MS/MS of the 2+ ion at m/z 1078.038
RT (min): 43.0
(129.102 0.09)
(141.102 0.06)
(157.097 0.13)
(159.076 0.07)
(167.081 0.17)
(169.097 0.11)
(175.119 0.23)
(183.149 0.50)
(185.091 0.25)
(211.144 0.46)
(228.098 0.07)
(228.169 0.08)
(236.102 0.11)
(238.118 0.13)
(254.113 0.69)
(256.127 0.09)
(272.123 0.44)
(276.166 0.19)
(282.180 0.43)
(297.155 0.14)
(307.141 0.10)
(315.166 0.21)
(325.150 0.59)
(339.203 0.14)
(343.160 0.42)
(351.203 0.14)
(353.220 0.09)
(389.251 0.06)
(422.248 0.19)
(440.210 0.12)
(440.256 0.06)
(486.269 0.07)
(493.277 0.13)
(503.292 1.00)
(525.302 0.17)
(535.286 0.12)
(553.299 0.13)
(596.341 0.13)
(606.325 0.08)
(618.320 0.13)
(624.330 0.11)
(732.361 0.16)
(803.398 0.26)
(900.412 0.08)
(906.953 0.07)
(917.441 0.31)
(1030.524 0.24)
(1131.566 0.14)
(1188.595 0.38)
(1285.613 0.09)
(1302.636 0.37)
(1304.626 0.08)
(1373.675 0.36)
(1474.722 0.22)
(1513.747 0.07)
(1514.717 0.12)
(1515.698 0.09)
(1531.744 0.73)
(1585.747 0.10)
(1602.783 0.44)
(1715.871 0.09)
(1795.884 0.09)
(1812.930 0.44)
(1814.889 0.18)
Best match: PSSAPLAGTANGTLNANDNITR - 0.98
PTMs: none
Molecular formula: C88H147N29O34
Theoretical neutral mass: 2154.0665 Da
Matched intensity: 89%
Backbone bonds with an ion: 20 of 21
Precursor neutral mass: 2154.061 Da
Stretches of unproven order: P1-S2
Fragment ions: y1 175.119, y2 276.166, y3 389.251, y4 503.292, y5 618.320, y6 732.361, y7 803.398, y8 917.441, y9 1030.524, y10 1131.566, y11 1188.595, y12 1302.636, y13 1373.675, y14 1474.722, y15 1531.744, y16 1602.783, y17 1715.871, y18 1812.930, y18 2+ 906.953, b2 185.091, b3 272.123, b4 343.160, b5 440.210, b6 553.299, b7 624.330, y4-NH3 486.269, y8-NH3 900.412, y12-NH3 1285.613, y15-NH3 1514.717, y16-NH3 1585.747, y18-NH3 1795.884, b2-H2O 167.081, b3-H2O 254.113, b4-H2O 325.150, b6-H2O 535.286, b7-H2O 606.325, a2 157.097, a4 315.166, a6 525.302, a7 596.341, int AP-CO 141.102, int SA 159.076, int AP 169.097, int PL-CO 183.149, int PL 211.144, int SAP-H2O 238.118, int SAP 256.127, int APL 282.180, int PLAG 339.203, int APLA 353.220

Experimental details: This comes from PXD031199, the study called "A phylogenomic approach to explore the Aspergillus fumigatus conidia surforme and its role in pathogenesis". Conditions of this sample: material: conidial surface peptides (trypsin shaving); medium: potato dextrose agar. Digestion protease: trypsin. Measured on Q Exactive HF.